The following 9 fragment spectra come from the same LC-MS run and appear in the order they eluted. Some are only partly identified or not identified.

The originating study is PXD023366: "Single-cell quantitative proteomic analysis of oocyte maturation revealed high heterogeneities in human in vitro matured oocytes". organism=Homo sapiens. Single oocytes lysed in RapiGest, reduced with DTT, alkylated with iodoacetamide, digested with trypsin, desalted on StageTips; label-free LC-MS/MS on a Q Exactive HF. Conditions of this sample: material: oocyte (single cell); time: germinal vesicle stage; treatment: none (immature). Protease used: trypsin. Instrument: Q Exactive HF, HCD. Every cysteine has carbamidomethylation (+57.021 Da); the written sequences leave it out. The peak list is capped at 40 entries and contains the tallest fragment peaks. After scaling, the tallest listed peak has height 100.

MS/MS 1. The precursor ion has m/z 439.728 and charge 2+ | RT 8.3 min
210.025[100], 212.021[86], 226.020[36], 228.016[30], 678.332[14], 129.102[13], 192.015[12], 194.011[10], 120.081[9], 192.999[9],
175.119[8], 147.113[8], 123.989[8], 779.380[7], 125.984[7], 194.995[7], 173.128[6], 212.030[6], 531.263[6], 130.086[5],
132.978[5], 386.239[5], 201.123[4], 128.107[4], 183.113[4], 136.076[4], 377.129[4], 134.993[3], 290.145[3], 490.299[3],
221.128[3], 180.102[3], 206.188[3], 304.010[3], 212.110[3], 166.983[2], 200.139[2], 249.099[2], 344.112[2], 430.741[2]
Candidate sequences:
1. VTFNNQR	very likely, 90%
Formula: C37H59N13O12
Bond coverage: 4 of 6
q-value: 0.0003
Explained peaks: {"y1 +R": 175.119, "y4 +NNQ": 531.263, "y5 +F": 678.332, "y6 +T": 779.380, "b2 +VT": 201.123, "b2-H2O": 183.113, "a2": 173.128, "imm. F": 120.081}

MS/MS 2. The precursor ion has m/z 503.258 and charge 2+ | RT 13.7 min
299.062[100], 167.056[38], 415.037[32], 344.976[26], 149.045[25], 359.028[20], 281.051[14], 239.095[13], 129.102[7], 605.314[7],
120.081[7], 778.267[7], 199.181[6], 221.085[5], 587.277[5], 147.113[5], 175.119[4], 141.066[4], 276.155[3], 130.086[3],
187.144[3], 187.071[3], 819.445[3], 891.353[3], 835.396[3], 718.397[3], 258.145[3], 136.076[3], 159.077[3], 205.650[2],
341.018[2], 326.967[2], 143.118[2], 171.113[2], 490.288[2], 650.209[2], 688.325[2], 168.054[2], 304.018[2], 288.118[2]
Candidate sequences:
1. ADTIDTIEK	very likely, 90%
Formula: C42H72N10O18
Bond coverage: 6 of 8
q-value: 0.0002
Explained peaks: {"y1 +K": 147.113, "y2 +E": 276.155, "y4 +TI": 490.288, "y5 +D": 605.314, "y6 +I": 718.397, "y7 +T": 819.445, "b2 +AD": 187.071, "b3 +T": 288.118, "y1-H2O": 129.102, "y1-NH3": 130.086, "y2-H2O": 258.145, "a2": 159.077}

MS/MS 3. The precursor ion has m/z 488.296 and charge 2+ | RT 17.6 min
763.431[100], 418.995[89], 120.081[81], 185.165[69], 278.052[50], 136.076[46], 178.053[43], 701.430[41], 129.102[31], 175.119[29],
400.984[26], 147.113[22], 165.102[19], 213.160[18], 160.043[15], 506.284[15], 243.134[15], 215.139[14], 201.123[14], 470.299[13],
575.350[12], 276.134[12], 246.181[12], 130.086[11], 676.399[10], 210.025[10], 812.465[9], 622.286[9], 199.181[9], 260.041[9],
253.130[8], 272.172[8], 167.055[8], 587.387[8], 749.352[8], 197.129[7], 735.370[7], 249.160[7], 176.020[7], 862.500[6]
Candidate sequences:
1. LVSTSVTIR	near certain, 99%
Formula: C42H78N12O14
Bond coverage: 5 of 8
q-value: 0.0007
Explained peaks: {"y1 +R": 175.119, "y5": 575.350, "y6 +T": 676.399, "y7 +S": 763.431, "y8 +V": 862.500, "b2 +LV": 213.160, "a2": 185.165}

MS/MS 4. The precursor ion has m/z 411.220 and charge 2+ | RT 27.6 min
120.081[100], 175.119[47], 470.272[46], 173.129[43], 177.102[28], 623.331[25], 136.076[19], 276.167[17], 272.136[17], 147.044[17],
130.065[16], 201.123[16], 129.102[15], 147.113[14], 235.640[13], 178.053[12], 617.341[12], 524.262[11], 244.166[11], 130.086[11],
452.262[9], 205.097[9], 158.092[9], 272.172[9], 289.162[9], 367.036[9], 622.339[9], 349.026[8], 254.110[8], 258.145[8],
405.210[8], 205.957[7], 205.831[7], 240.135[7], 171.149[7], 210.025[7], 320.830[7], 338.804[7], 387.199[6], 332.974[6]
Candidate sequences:
1. GFFPTPR	toss-up, 45%
Explained peaks: {"y1 +R": 175.119, "y2 +P": 272.172, "y4 +PT": 470.272, "y4^2+": 235.640, "y5 +F": 617.341, "b2 +GF": 205.097, "y1-NH3": 158.092, "y4-H2O": 452.262, "a2": 177.102, "imm. F": 120.081}

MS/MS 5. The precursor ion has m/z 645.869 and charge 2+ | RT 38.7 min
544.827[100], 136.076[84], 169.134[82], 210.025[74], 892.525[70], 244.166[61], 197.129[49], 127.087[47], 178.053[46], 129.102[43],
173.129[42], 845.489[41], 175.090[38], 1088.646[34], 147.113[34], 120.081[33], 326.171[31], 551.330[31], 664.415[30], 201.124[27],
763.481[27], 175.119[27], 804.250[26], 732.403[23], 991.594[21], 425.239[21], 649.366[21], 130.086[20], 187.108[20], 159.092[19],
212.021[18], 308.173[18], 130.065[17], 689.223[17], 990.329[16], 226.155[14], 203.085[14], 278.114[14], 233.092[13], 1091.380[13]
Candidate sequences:
1. AMPVEVLGHLPK	near certain, 99%
Formula: C59H99N15O15S
Bond coverage: 8 of 11
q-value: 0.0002
Explained peaks: {"y1 +K": 147.113, "y2 +P": 244.166, "y5 +GHL": 551.330, "y6 +L": 664.415, "y7 +V": 763.481, "y8 +E": 892.525, "y9 +V": 991.594, "y10 +P": 1088.646, "y10^2+": 544.827, "b2 +AM": 203.085, "y1-H2O": 129.102, "y1-NH3": 130.086, "y2-H2O": 226.155, "a2": 175.090, "internal LGH": 308.173, "internal PVE": 326.171, "internal PVEV": 425.239}

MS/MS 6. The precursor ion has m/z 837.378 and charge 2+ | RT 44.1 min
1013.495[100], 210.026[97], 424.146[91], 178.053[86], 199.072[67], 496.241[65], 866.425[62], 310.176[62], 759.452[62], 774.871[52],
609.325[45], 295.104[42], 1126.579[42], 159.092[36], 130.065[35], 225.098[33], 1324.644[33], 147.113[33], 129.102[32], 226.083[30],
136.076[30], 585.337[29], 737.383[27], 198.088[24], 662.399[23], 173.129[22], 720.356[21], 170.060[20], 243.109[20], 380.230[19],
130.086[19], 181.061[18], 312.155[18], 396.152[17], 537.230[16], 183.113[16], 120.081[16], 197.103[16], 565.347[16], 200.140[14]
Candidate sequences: unassigned

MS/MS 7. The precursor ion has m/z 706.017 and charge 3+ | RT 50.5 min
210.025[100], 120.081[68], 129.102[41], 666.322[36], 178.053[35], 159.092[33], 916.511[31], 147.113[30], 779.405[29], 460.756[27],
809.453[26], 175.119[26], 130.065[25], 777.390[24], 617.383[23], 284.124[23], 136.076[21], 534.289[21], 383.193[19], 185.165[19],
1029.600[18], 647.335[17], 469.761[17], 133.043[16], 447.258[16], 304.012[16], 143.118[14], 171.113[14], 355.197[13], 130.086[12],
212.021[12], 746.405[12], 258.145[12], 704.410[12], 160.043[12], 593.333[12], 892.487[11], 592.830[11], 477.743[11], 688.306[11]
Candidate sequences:
1. FSCLGTTDKDVLISEFQR	toss-up, 60%
Explained peaks: {"y1 +R": 175.119, "y5": 666.322, "y6 +I": 779.405, "y7 +L": 892.487, "imm. F": 120.081, "imm. C(cam)": 133.043}

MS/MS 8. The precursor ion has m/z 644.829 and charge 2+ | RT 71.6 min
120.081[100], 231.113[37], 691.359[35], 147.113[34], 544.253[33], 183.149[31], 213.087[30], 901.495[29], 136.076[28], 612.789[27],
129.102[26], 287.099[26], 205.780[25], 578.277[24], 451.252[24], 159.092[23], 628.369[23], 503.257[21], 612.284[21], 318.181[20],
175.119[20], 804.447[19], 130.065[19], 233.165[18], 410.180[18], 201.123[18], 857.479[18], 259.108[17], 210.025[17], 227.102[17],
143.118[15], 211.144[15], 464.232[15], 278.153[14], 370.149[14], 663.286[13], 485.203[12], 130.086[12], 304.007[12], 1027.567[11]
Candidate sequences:
1. YFSSLHIHER	long shot, 35%
Explained peaks: {"y1 +R": 175.119, "y5": 691.359, "y6 +L": 804.447, "b4": 485.203, "imm. F": 120.081, "imm. Y": 136.076}

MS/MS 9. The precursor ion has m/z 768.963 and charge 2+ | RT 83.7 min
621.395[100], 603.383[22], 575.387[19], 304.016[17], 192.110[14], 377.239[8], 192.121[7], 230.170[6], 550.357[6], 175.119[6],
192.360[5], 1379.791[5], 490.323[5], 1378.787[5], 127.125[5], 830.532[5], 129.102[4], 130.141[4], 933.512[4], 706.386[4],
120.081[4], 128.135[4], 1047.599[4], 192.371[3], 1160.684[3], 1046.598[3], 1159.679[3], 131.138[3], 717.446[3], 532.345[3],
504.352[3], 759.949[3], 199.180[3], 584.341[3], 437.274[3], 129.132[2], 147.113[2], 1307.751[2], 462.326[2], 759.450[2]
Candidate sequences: no confident match